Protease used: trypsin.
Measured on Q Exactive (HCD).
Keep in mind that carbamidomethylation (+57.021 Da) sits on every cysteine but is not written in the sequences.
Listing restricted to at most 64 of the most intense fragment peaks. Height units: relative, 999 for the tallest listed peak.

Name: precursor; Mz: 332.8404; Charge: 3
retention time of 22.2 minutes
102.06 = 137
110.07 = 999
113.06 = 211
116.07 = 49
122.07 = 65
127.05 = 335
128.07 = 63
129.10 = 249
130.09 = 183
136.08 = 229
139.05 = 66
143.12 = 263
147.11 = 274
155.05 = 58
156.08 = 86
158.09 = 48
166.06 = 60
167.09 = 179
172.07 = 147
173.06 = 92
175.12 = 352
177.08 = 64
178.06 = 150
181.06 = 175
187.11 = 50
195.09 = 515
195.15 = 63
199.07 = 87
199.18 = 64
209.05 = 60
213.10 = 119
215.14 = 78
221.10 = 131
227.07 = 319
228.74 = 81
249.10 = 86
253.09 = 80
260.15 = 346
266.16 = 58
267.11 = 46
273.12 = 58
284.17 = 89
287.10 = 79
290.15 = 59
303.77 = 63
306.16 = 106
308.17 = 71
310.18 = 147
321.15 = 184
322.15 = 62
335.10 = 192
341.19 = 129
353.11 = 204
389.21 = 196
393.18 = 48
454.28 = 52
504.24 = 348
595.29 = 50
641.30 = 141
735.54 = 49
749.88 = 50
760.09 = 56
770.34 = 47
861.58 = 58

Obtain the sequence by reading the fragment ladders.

The precursor ion (m/z 332.8404, charge 3+) has a neutral mass of 995.499 Da.

The y series goes from the C-terminus, and its starting value is water plus a proton (19.018):
y1 175.12: +156.10 = R
y2 290.15: +115.03 = D
y3 389.21: +99.06 = V
y4 504.24: +115.03 = D
y5 641.30: +137.06 = H
y6 770.34: +129.04 = E
From: last y ion; to: whole peptide (MH+); difference: 226.17 = perhaps L/I + L/I

So far the sequence reads <226.17>EHDVDR, with masses in place of the unread parts.

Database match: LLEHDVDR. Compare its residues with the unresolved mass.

Gap 226.17 -> LL (226.168)
Calculated mass 995.504 Da; observed 995.499 Da.

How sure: 0.99
Marked peaks: 102.06 is imm(E), 110.07 is imm(H), 158.09 is y1-NH3, 175.12 is y1, 199.18 is a2, 273.12 is y2-NH3, 290.15 is y2, 321.15 is y5++, 389.21 is y3, 504.24 is y4, 641.30 is y5, 770.34 is y6